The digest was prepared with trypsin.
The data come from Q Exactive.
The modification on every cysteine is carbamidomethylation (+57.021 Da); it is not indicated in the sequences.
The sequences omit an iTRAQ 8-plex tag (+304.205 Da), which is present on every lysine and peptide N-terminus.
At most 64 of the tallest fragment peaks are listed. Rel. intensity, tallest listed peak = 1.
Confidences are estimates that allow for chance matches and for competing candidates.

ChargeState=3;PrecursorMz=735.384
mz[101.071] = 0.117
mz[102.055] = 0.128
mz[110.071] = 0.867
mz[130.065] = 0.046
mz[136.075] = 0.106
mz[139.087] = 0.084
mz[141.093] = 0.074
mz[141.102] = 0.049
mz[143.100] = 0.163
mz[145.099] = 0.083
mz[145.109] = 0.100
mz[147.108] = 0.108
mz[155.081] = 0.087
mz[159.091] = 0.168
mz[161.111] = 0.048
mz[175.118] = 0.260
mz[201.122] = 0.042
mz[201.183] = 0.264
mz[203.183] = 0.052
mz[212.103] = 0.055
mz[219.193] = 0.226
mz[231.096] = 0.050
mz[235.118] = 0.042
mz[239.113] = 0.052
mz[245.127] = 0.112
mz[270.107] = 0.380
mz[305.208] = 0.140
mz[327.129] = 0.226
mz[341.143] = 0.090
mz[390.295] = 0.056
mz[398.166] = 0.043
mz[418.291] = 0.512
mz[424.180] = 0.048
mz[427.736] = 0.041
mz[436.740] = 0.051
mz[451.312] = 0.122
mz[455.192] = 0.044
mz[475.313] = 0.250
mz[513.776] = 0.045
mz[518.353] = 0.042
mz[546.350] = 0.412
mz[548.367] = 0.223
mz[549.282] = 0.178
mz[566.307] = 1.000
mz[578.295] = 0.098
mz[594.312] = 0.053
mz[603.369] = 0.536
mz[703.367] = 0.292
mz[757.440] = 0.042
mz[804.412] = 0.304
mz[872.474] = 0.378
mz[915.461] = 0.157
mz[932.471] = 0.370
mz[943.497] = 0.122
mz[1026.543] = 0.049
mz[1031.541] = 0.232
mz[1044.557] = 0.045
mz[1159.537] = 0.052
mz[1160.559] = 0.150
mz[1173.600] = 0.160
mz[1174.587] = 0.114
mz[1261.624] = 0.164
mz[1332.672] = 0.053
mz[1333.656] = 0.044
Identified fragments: y1 +R = 175.118, y4 +PFF = 566.307, y5 +H = 703.367, y6 +T = 804.412, y7 +Q = 932.471, y8 +V = 1031.541, y10 +TE = 1261.624, y11 +A = 1332.672, b1 +L = 418.291, b2 +G = 475.313, b3 +A = 546.350, b4 +G = 603.369, b6 +PG = 757.440, b7 +D = 872.474, b8 +A = 943.497, b9 +T = 1044.557, b10 +E = 1173.600, y4-NH3 = 549.282, y7-NH3 = 915.461, b9-H2O = 1026.543, a1 = 390.295, a3 = 518.353, internal GP = 155.081, internal GPG = 212.103, internal TE = 231.096, internal HP = 235.118, internal TH = 239.113, internal PF = 245.127, internal PGD = 270.107, internal GPGD = 327.129, internal PGDA = 341.143, Q immonium = 101.071, E immonium = 102.055, H immonium = 110.071
Peptide matches: {"LGAGPGDATEVQTHPFFR": 0.99}
Modifications: only the fixed ones
Elemental formula: C92[13C]7H150N27[15N]O29
Backbone bonds with an ion: 14 of 17
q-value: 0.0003
Source protein: Ribosomal protein S6 kinase b (S6K1, A0A7R6JHS7)
Taxon: Ctenopharyngodon idella
Measured neutral mass: 2203.130 Da
Order taken from the database: P5-G6, P15-F17